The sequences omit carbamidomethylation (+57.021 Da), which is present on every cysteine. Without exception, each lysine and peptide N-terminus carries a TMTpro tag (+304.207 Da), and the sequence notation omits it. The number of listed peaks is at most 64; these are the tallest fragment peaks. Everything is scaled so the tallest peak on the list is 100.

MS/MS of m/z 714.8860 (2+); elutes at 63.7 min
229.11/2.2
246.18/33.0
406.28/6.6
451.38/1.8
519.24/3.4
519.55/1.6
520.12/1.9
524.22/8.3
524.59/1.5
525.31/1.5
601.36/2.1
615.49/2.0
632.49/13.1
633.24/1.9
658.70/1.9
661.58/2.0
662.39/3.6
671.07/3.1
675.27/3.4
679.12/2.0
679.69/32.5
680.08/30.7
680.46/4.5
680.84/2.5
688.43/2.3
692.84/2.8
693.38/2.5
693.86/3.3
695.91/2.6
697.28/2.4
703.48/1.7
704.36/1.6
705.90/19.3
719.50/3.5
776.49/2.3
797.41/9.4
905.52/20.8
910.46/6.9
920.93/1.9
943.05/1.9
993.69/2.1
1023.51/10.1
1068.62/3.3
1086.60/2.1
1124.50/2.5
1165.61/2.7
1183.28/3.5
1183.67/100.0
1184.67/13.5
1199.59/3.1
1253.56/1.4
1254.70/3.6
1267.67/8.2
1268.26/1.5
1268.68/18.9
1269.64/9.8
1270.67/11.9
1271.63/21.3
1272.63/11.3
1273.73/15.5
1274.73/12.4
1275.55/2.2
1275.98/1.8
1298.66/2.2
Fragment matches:
246.18: y2
524.22: y4
797.41: y7
910.46: y8
1023.51: y9
406.28: b1
519.24: b2
632.49: b3
719.50: b4
776.49: b5
905.52: b6
1068.62: b7
1183.67: b8
1254.70: b9
229.11: y2-17
693.38: y6-17
1165.61: b8-18
705.90: parent-18^2
1184.67: b8+i
Shortlist:
#1 TLLSGEYDAR [0.99]
Calculated monoisotopic mass: 1427.7581 Da | Precursor error: -0.5 ppm | Matched intensity: 51% | Bonds covered: 9 of 9 | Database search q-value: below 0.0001 | Protein: Peptide chain release factor 2 (prfB, A0A291Q8M4) | Location: 100-109 | Taxon: Streptomyces formicae | Precursor neutral mass: 1427.757 Da

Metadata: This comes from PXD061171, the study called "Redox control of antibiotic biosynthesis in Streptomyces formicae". The sample originates from Streptomyces formicae. Proteolytic enzyme: trypsin. These are CID spectra acquired on Orbitrap Eclipse. Fragment tolerance: 0.5 m/z.